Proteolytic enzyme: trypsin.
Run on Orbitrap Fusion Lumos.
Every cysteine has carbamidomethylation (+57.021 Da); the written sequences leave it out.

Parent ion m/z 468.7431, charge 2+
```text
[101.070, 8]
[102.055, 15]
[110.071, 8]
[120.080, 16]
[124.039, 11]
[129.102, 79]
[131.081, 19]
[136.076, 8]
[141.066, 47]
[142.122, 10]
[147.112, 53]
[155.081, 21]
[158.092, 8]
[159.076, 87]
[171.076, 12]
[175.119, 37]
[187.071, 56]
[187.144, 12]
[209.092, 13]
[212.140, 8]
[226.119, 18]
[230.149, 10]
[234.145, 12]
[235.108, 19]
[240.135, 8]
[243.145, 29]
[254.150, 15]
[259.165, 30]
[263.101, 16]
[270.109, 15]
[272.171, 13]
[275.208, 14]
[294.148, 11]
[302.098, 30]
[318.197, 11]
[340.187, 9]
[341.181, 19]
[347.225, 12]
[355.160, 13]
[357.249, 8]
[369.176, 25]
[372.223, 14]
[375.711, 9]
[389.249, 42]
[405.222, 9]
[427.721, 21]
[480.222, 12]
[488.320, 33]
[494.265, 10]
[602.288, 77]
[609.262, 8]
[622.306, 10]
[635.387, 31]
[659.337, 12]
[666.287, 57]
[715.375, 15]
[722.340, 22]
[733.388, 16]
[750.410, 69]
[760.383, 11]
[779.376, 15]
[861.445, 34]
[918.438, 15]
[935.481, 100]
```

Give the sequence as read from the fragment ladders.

The precursor appears at m/z 468.7431 with charge 2+; its neutral mass is 935.472 Da.

The y-ion series, read from the C-terminus, with a start of 19.018 (water plus a proton):
y1 147.112: +128.094 = K
y2 275.208: +128.096 = K
y3 389.249: +114.041 = N
y4 488.320: +99.071 = V
y5 635.387: +147.067 = F
y6 750.410: +115.023 = D
MH+ - last y ion: 186.07 = maybe W, or A + D, or E + G; order not shown

From the N-terminus, the b series, with one proton (1.007) as its origin:
b 187.071: +186.064 = maybe W, or A + D, or E + G; order not shown
b 302.098: +115.027 = D

Reading, N- to C-terminus: {186.064}DFVNKK (unresolved stretches are given as masses).

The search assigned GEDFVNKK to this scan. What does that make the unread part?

Gap 186.064 -> GE (186.064)
Its calculated mass is 935.471 Da, and the precursor gives 935.472.

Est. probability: 0.99
Peak labels: a2 159.076 | y1-H2O 129.102 | y6 750.410 | b2 187.071 | y1 147.112 | y3 389.249 | y7-H2O 861.445 | y4 488.320 | y5 635.387 | b3 302.098 | y6-NH3 733.388 | immonium F 120.080 | immonium E 102.055 | y2 275.208 | y3-NH3 372.223 | y5++ 318.197 | y6++ 375.711